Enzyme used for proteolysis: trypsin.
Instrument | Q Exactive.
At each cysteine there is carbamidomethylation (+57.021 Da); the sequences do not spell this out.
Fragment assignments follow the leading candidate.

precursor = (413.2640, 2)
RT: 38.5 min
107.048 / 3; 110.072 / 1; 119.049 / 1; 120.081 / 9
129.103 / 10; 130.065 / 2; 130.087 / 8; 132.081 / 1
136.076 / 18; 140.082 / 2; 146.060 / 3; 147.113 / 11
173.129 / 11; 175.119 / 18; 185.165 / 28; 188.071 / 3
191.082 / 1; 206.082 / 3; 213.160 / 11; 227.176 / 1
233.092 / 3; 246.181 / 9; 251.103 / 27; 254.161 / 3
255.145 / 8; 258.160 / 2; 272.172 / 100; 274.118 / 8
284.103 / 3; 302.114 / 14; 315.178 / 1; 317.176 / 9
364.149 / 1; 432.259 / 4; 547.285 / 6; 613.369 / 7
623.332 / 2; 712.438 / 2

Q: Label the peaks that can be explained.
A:
175.119,y1 +R
272.172,y2 +P
613.369,y5 +ILD
712.438,y6 +V
213.160,b2 +IV
254.161,y2-H2O
255.145,y2-NH3
185.165,a2
227.176,int. IL

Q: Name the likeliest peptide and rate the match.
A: IVILDPR, probability 90%

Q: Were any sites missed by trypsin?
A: There are none.

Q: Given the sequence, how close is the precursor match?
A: With a calculated m/z of 413.2633, the error comes to +1.8 ppm.

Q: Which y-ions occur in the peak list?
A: y1, y2, y5 and y6.

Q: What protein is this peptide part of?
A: Thiamine ABC transporter thiamine-binding protein (TPE_0301, S5ZJR9, Treponema pedis), residues 167 to 173.